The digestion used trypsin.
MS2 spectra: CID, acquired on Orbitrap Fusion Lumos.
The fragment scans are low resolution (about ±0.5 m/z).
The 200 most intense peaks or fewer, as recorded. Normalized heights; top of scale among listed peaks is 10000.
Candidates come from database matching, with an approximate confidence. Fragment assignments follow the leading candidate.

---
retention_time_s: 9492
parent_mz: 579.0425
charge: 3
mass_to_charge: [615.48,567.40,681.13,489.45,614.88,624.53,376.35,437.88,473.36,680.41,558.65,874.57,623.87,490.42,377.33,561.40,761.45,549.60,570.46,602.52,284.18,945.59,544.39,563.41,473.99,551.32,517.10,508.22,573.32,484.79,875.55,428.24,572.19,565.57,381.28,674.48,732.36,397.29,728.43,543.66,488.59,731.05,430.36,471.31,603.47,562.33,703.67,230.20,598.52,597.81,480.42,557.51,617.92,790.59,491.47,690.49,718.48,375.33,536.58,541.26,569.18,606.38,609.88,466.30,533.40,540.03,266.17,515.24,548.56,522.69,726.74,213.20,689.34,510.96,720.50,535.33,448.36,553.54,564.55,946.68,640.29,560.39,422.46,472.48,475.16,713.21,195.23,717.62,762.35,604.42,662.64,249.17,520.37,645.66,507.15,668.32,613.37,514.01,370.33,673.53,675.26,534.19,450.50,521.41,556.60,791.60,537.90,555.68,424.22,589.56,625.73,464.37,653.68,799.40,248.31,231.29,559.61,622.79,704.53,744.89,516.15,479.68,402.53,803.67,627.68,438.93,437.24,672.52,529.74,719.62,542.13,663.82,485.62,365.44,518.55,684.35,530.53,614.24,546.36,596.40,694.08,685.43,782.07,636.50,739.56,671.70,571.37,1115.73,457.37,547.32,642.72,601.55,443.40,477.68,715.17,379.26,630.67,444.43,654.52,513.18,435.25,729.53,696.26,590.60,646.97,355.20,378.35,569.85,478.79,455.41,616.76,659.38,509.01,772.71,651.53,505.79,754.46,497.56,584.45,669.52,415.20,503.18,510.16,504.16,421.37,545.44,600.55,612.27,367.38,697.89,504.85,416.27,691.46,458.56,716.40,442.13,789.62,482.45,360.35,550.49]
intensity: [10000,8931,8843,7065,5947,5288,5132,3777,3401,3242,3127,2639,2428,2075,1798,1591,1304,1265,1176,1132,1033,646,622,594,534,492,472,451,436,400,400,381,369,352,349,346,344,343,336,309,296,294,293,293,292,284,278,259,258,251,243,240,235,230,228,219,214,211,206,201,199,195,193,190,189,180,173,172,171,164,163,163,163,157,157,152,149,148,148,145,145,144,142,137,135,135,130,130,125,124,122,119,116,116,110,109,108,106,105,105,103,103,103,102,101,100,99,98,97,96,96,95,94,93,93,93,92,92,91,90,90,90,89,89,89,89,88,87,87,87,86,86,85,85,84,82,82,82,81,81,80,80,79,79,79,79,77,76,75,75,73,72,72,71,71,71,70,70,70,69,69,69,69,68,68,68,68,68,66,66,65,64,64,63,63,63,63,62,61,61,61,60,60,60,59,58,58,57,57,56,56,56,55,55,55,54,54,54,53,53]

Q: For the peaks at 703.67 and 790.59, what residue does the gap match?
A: Peak-to-peak difference 86.92; matches serine (S), residue mass 87.03.

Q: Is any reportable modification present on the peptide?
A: Yes, the peptide has a TMT 6/10/11-plex tag on the N-terminus and a TMT 6/10/11-plex tag on K12.

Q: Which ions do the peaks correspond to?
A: 376.35 -> y1 | 377.33 -> y1 13C | 437.88 -> b6^2+ | 473.36 -> b7^2+ | 489.45 -> y2 | 490.42 -> y2 13C | 558.65 -> b9-18^2+ | 567.40 -> b9^2+ | 602.52 -> y3 | 603.47 -> y3 13C | 614.88 -> b10-18^2+ | 623.87 -> b10^2+ | 680.41 -> b11^2+ | 690.49 -> b4 | 691.46 -> b4 13C | 703.67 -> y4 | 704.53 -> y4 13C | 790.59 -> y5 | 791.60 -> y5 13C | 874.57 -> b6 | 875.55 -> b6 13C | 945.59 -> b7 | 946.68 -> b7 13C

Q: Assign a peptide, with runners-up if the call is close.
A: (tmt)-SFLLLAASTLLK(tmt)
Certainty: 98%

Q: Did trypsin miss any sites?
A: Zero missed sites.